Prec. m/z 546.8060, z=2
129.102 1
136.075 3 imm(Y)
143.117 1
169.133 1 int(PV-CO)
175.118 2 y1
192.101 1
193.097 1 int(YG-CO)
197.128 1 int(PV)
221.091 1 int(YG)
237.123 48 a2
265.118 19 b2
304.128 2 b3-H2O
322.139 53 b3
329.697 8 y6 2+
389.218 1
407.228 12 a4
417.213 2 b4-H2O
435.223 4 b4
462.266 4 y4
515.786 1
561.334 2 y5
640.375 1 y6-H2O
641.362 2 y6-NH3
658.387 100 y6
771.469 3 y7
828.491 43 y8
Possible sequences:
1. TYGLPVTVSR (prob. 0.99)
PTMs: none
Formula: C49H81N13O15
Monoisotopic mass: 1091.5975 Da
Precursor mass error: -0.1 ppm
Bonds covered: 6 of 9
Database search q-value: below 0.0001
Observed mass: 1091.597 Da
Order taken from the database: T1-Y2, T7-S9

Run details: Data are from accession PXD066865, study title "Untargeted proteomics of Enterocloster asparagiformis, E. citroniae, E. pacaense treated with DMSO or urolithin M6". The sample: material: cell lysate; treatment: vehicle (DMSO); time: 4 h. The proteins underwent trypsin digestion. Spectra were acquired on Orbitrap Fusion.